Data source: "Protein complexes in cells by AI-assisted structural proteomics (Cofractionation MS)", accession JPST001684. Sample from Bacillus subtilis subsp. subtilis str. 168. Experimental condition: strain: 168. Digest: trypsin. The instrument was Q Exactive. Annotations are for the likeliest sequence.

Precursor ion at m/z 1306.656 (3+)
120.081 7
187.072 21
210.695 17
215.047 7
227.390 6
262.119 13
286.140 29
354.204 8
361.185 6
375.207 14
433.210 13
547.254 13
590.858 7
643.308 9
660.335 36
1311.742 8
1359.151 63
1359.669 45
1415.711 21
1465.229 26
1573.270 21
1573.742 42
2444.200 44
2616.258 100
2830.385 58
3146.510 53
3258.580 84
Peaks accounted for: 354.204: y(5)^2; 2444.200: y(23); 2616.258: y(25) +GD; 1359.151: y(26)^2 +T; 2830.385: y(27) +I; 1415.711: y(27)^2; 1465.229: y(28)^2 +V; 1573.270: y(30)^2 +SE; 3258.580: y(31) +I; 187.072: b(2) +DA; 286.140: b(3) +V; 433.210: b(4) +F; 547.254: b(5) +N; 660.335: b(6) +I; 643.308: b(6)-NH3; 262.119: int. FN; 361.185: int. VFN; 120.081: imm(F)
Hits: {"DAVFNIISEVITGDNASVTYGAVDNLSSGVTTYVNRR": "highly likely, 90%"}
PTMs: none; Formula: C169H269N47O60; Calculated mass: 3916.9443 Da; Bonds covered: 12 of 36; Protein: Iron-sulfur cluster assembly protein SufD (sufD, O32165); Residues: 213-249; Observed mass: 3916.946 Da; Order not shown by the fragments: D1-A2, S8-E9, G13-D14, N15-T32, Y33-R37